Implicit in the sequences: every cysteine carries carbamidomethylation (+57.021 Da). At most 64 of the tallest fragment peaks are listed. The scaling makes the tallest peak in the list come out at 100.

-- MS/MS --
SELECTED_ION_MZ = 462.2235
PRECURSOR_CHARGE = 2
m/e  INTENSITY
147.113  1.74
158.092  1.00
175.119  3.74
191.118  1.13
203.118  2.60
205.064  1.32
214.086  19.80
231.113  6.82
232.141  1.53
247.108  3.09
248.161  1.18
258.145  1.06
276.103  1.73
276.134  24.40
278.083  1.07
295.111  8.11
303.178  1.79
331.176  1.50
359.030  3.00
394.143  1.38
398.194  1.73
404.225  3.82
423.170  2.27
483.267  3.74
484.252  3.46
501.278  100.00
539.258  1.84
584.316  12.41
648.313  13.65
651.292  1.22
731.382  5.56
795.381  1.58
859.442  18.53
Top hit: GAFM[+15.9949]PTAGR - 0.99
Modified residues: oxidation on M4
Elemental formula: C39H62N12O12S
Precursor mass error: -0.7 ppm
Matched intensity: 73%
Bonds covered: 7 of 8
Precursor neutral mass: 922.432 Da
Order not shown by the fragments: G1-A2
Assigned peaks: y1-17 = 158.092; y1 = 175.119; y2 = 232.141; b3 = 276.134; internal FM[+15.9949] = 295.111; y3 = 303.178; y7^2 = 398.194; y4 = 404.225; b4 = 423.170; y5-18 = 483.267; y5-17 = 484.252; y5 = 501.278; y6-64 = 584.316; y6 = 648.313; y7-64 = 731.382; y7 = 795.381

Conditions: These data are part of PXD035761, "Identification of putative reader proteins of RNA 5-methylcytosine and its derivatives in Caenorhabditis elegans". The biological source of the sample is Caenorhabditis elegans. RNA pulldown study to find proteins that read 5-methylcytosine (m5C) and its oxidised derivatives (hm5C, hm5Cm, f5C) in C. elegans. Biotinylated RNA baits carrying modified cytosines in single-strand, double-strand and loop contexts were incubated with whole-worm lysates from gravid adults, with beads-only and unmodified-C baits as controls, in biological triplicate. Recorded for this sample: material: whole worm lysate, RNA bait pulldown; time: gravid adult; medium: NGM plates with E. coli HB101. Protein digestion was performed with trypsin. The measurements were made on Q Exactive. Fragments with a clear isotope pattern were recalculated as singly charged ions.